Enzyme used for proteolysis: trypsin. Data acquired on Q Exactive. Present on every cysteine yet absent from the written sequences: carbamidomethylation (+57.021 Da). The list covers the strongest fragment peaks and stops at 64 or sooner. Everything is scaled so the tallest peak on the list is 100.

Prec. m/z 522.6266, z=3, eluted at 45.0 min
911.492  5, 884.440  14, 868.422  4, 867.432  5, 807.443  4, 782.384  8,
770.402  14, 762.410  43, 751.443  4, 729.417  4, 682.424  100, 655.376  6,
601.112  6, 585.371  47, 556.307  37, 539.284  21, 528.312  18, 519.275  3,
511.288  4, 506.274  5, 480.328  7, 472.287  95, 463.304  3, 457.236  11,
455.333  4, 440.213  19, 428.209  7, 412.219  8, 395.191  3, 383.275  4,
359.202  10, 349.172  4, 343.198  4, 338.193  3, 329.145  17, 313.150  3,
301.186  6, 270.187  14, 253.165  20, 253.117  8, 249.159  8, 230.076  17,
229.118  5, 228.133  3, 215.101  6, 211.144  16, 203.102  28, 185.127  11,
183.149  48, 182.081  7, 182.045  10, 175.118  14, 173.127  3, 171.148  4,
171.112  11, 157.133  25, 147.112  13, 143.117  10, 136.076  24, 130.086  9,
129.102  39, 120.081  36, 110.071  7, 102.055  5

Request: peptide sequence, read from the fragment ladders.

The precursor at m/z 522.6266 with charge 3+ has a neutral mass of 1564.858 Da.

We read the y series from the C-terminus, starting from water plus a proton (19.018):
y2 203.102: +184.084 = a gap, perhaps P + S
y3 359.202: +156.100 = R
y4 472.287: +113.085 = L/I
y5 585.371: +113.084 = L/I
y6 682.424: +97.053 = P
y8 911.492: +229.068 = a gap, perhaps D + N
MH+ - last y ion: 654.37 = an unread stretch

The b ions, taken from the N-terminus, build up from a proton (1.007):
b ion 343.198: +342.191 = a gap, perhaps R + W
b ion 457.236: +114.038 = N
b ion 556.307: +99.071 = V
b ion 655.376: +99.069 = V
b ion 770.402: +115.026 = D
b ion 884.440: +114.038 = N

The steps fix [342.191]NVVDNPLLR[184.084], where a mass stands for residues that they leave open. Read L as L or I.

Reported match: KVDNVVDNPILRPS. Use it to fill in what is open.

342.191 = KVD (calculated 342.190)
184.084 = PS (calculated 184.085)
The whole peptide comes to 1564.857 Da, against 1564.858 measured.

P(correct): 0.99
Explained peaks:
* 203.102 = y2
* 359.202 = y3
* 472.287 = y4
* 585.371 = y5
* 682.424 = y6
* 911.492 = y8
* 343.198 = b3
* 457.236 = b4
* 556.307 = b5
* 655.376 = b6
* 770.402 = b7
* 884.440 = b8
* 228.133 = y4-NH3++
* 211.144 = b2-NH3
* 440.213 = b4-NH3
* 539.284 = b5-NH3
* 528.312 = a5
* 215.101 = internal VD
* 230.076 = internal DN
* 329.145 = internal VDN
* 383.275 = internal ILR
* 480.328 = internal PILR